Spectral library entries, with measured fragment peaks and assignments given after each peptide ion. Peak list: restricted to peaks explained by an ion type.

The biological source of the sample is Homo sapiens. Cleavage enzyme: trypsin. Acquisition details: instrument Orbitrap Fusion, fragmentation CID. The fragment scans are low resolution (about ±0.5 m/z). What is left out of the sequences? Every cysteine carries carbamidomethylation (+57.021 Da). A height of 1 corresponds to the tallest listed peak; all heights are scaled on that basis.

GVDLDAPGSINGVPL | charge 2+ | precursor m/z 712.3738
(229.2 1.000) = y2; (272.1 0.038) = b3; (472.3 0.041) = a5; (500.3 0.030) = b5; (543.3 0.059) = a6;
(553.2 0.027) = b6-H2O; (571.3 0.068) = b6; (572.3 0.033) = b6 isotope; (668.4 0.029) = b7; (812.5 0.043) = b9;
(853.5 0.176) = y9; (924.5 0.026) = y10; (925.6 0.053) = b10; (926.6 0.031) = b10 isotope; (1079.6 0.049) = b12-NH3;
(1080.6 0.034) = b12-NH3 isotope; (1096.6 0.042) = b12; (1177.7 0.100) = b13-H2O; (1178.7 0.226) = b13-NH3; (1179.6 0.092) = b13-NH3 isotope;
(1195.6 0.306) = b13
P(correct): 0.99

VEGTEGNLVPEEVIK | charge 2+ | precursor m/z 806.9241
(488.3 0.114) = y4; (516.2 0.081) = b5; (555.2 0.084) = b6-H2O; (687.3 0.075) = b7; (714.4 1.000) = y6;
(715.4 0.553) = y6 isotope; (782.4 0.116) = b8-H2O; (797.6 0.319) = parent-H2O²⁺; (800.4 0.137) = b8; (813.5 0.198) = y7;
(882.5 0.110) = b9-NH3; (899.6 0.172) = b9; (926.5 0.224) = y8; (927.6 0.101) = y8 isotope; (1040.6 0.115) = y9;
(1097.6 0.306) = y10; (1098.5 0.227) = y10 isotope
P(correct): 0.99